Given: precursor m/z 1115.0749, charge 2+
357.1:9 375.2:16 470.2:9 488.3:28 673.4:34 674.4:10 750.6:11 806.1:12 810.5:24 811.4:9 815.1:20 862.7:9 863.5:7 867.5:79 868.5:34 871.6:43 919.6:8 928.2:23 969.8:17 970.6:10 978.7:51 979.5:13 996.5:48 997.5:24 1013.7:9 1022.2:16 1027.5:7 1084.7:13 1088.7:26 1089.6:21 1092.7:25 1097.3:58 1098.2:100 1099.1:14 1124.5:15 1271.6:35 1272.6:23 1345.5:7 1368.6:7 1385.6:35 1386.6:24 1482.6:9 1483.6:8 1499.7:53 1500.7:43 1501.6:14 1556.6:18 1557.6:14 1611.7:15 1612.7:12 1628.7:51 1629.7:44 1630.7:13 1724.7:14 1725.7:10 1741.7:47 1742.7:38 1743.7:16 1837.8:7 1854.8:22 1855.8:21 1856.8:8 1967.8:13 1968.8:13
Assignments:
y5	673.4
y6 +H	810.5
y7 +G	867.5
y8 +E	996.5
y9 +Q	1124.5
y10 +F	1271.6
y11 +N	1385.6
y12 +N	1499.7
y12^2	750.6
y13 +E	1628.7
y13^2	815.1
y16^2 +TII	978.7
y17^2 +S	1022.2
b13	1556.6
b16 +K[+57.0215]IL	1967.8
y11-NH3	1368.6
y12-NH3	1482.6
y13-NH3	1611.7
b11-NH3	1345.5
b3-H2O or y3-H2O	357.1
y3 or b3	375.2
b4-H2O or y4-H2O	470.2
y4 or b4	488.3
y14^2 or b14^2	871.6
y15^2 or b15^2	928.2
b14-NH3 or y14-NH3	1724.7
y14 or b14	1741.7
b15 or y15	1854.8
y5 M+1	674.4
y6 M+1	811.4
y7 M+1	868.5
y8 M+1	997.5
y10 M+1	1272.6
y11 M+1	1386.6
y12-NH3 M+1	1483.6
y12 M+1	1500.7
b13 M+1	1557.6
y13-NH3 M+1	1612.7
y13 M+1	1629.7
b16 M+1	1968.8
Peptide candidates:
1. WSTIIENNFQEGHK[+57.0215]ILSR (leaning, 65%)
2. something else (doubtful, 35%)
Neutral mass: 2228.135 Da

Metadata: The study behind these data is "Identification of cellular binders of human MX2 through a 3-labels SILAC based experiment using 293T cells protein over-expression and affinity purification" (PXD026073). In terms of species, the sample is from Homo sapiens. Digestion protease: trypsin. Instrument = LTQ Orbitrap Velos. The fragment scans are low resolution (about ±0.5 m/z).